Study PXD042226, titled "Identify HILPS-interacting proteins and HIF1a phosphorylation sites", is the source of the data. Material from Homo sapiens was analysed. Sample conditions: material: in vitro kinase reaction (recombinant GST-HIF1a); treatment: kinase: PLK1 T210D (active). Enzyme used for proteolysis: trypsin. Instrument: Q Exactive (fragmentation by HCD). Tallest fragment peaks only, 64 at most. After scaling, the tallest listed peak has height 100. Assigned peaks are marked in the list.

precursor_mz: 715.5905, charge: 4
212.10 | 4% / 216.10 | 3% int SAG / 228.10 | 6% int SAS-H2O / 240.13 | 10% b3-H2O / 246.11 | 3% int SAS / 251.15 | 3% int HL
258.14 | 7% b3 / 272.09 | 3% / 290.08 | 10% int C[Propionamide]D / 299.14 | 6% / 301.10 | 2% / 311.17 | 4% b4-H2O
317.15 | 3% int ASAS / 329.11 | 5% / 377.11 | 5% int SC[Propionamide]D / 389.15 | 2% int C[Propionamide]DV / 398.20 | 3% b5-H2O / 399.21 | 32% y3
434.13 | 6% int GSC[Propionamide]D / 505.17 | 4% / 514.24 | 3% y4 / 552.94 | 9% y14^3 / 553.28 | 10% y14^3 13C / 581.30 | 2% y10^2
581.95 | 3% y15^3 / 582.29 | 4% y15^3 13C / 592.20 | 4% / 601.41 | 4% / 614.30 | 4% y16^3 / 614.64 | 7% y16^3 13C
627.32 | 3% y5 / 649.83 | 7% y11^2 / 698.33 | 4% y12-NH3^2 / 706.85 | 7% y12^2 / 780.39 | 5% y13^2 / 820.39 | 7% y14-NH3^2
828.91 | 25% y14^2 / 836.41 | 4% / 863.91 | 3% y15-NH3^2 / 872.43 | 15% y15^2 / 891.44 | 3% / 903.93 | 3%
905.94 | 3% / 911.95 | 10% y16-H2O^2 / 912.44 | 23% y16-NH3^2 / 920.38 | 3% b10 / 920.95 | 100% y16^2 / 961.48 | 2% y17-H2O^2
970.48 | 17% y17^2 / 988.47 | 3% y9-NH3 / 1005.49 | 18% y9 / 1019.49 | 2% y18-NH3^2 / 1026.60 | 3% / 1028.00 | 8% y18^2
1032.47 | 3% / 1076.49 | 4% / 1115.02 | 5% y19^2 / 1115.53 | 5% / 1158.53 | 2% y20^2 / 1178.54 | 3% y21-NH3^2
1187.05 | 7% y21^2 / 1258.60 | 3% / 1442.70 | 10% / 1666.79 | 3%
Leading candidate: VASASAGSC[Propionamide]DVPSPFNHRPGSHLDSHR, 90%
Elemental formula: C119H183N41O40S; Theoretical neutral mass: 2858.3267 Da; Mass error: +2.2 ppm; Intensity explained: 84%; Bonds covered: 17 of 26; Source protein: Drebrin (DBN1, Q16643); Location: 300-326; Observed mass: 2858.333 Da